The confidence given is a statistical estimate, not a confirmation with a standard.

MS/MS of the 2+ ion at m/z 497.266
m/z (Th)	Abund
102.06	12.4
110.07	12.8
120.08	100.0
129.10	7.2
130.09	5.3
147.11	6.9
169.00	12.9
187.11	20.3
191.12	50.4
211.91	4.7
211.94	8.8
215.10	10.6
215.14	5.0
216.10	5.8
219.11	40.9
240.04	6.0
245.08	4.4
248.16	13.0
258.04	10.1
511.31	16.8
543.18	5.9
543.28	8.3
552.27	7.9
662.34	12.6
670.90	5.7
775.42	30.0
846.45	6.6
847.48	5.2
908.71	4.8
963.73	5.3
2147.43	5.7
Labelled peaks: 147.11 y1, 248.16 y2, 662.34 y6, 775.42 y7, 846.45 y8, 219.11 b2, 129.10 y1-H2O, 130.09 y1-NH3, 191.12 a2, 120.08 imm F
Peptide candidates:
  FALDALDTK 99%
PTMs: none; Elemental formula: C45H72N10O15; Theoretical neutral mass: 992.5179 Da; Share of listed intensity explained: 60%; Bonds covered: 5 of 8; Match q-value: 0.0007; Protein: GTP pyrophosphokinase YwaC (ywaC, P39583); Position in protein: 27-35; Species: Bacillus subtilis; Order not shown by the fragments: D4-D7

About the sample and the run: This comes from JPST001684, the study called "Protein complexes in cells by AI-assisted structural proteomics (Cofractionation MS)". organism=Bacillus subtilis subsp. subtilis str. 168. Sample conditions: strain: 168. Protease for the digest: trypsin. MS/MS acquired on Q Exactive.